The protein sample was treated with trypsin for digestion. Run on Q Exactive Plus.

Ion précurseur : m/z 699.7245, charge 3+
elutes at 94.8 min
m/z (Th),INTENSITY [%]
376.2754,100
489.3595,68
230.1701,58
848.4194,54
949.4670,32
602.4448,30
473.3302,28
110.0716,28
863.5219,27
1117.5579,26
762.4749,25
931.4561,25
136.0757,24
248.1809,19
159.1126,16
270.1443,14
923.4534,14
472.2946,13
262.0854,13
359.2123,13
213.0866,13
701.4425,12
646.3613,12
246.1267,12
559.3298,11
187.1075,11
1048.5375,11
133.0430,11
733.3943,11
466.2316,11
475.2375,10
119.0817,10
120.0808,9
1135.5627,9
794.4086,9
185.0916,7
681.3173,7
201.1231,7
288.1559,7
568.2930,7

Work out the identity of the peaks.
376.2754 [y1] | 489.3595 [y2] | 602.4448 [y3] | 762.4749 [y4] | 863.5219 [y5] | 359.2123 [b1] | 472.2946 [b2] | 559.3298 [b3] | 646.3613 [b4] | 733.3943 [b5] | 848.4194 [b6] | 949.4670 [b7] | 1048.5375 [b8] | 1135.5627 [b9] | 931.4561 [b7-H2O] | 1117.5579 [b9-H2O] | 159.1126 [VS-CO internal] | 187.1075 [VS internal] | 201.1231 [LS internal] | 262.0854 [TC(cam) internal] | 270.1443 [LSS-H2O internal] | 288.1559 [LSS internal] | 133.0430 [immonium C(cam)] | 230.1701 [whole tag]

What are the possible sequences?
1. (tmt)-ELSSSDTVSVTC(cam)LIK(tmt) (very high, 99%)